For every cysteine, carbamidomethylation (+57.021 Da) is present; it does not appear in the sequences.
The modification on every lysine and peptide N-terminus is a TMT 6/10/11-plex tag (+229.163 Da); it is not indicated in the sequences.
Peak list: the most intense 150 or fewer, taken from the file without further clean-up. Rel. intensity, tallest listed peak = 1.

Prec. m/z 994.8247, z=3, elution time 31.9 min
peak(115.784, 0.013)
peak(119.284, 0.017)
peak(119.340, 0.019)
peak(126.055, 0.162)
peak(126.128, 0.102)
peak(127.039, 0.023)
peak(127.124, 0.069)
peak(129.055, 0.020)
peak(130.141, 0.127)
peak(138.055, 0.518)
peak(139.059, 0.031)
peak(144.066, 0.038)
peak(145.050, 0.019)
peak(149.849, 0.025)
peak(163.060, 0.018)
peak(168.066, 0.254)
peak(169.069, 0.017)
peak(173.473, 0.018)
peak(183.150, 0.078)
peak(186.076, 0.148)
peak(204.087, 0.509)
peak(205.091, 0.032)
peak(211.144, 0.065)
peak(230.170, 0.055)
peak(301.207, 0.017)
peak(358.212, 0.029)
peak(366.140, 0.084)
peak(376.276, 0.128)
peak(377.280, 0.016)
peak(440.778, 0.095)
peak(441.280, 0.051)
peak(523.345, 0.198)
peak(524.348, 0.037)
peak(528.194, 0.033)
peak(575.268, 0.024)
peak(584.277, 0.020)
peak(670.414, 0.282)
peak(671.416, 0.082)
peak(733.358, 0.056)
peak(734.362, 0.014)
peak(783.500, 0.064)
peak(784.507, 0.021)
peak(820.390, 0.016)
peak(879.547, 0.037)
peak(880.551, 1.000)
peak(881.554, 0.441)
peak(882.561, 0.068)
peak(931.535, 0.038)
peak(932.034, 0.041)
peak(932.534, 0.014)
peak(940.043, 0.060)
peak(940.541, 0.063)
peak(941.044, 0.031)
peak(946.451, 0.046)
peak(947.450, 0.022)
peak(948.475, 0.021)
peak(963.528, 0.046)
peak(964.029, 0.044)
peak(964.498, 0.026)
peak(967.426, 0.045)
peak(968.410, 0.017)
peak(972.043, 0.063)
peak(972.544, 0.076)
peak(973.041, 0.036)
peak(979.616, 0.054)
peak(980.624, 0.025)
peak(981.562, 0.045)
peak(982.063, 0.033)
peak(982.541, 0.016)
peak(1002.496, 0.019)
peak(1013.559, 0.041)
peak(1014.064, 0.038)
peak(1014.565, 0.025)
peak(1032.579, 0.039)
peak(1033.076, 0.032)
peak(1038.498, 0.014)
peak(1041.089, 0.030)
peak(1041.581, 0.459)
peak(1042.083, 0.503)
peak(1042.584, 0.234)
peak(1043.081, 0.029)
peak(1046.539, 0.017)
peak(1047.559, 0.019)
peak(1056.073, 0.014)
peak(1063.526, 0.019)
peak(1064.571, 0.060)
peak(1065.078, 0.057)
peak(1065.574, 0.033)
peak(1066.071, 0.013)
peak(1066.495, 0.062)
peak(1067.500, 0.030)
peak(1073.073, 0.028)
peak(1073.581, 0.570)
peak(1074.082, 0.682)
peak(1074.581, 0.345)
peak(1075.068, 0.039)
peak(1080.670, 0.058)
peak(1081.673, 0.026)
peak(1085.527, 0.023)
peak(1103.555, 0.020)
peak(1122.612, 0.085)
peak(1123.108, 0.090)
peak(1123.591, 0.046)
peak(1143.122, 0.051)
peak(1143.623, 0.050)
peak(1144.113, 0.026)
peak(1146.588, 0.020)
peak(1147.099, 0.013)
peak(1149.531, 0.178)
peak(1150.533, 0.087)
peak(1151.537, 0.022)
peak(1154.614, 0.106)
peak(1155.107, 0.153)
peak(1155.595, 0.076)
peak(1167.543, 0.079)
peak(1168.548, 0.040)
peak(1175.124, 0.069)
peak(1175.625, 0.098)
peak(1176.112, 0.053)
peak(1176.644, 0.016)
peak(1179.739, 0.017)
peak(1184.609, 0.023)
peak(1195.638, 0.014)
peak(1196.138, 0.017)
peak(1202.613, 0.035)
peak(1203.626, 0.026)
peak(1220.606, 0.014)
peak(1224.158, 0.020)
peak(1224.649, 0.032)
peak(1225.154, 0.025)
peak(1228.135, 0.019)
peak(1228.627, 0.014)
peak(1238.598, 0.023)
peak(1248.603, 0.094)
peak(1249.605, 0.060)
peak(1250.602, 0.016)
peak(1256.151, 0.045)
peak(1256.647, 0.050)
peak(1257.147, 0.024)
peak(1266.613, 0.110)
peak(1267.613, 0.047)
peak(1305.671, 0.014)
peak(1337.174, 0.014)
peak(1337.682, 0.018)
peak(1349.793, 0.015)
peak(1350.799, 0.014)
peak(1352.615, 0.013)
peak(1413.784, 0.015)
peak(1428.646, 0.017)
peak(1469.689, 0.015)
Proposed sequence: ANDSM(+15.99)VTVPLFFK, glycosylated (about 1038 Da of glycan, composition uncertain), taking the precursor as the M+1 isotope peak (fairly confident)
Precursor neutral mass: 2981.452 Da
Marked peaks:
126.128	tag reporter
127.124	tag reporter
130.141	tag reporter
138.055	oxonium HexNAc fragment
139.059	oxonium HexNAc fragment M+1
144.066	oxonium HexNAc fragment
168.066	oxonium HexNAc-2H2O
169.069	oxonium HexNAc-2H2O M+1
183.150	int. PL-CO
186.076	oxonium HexNAc-H2O
204.087	oxonium HexNAc
205.091	oxonium HexNAc M+1
211.144	int. PL
230.170	tag ion
301.207	b1
358.212	int. PLF
366.140	oxonium HexHexNAc
376.276	y1
377.280	y1 M+1
440.778	y5²⁺
441.280	y5²⁺ M+1
523.345	y2
524.348	y2 M+1
528.194	oxonium Hex2HexNAc
670.414	y3
671.416	y3 M+1
783.500	y4
784.507	y4 M+1
880.551	y5
881.554	y5 M+1
882.561	y5 M+2
946.451	b7-H2O
947.450	b7-H2O M+1
972.043	Y0²⁺
972.544	Y0²⁺ M+1
973.041	Y0²⁺ M+2
979.616	y6
980.624	y6 M+1
1063.526	b8
1073.581	Y1²⁺
1074.082	Y1²⁺ M+1
1074.581	Y1²⁺ M+2
1080.670	y7
1081.673	y7 M+1
1175.124	Y2²⁺
1175.625	Y2²⁺ M+1
1179.739	y8
1256.151	Y3²⁺
1256.647	Y3²⁺ M+1
1257.147	Y3²⁺ M+2
1337.174	Y4²⁺
1337.682	Y4²⁺ M+1

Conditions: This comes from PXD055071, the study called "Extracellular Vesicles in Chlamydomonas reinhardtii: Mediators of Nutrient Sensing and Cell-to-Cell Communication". Sampled organism(s): Chlamydomonas reinhardtii. Sample conditions: material: extracellular vesicles from culture medium. The digesting enzyme was trypsin. MS/MS on Orbitrap Fusion, fragmentation by HCD.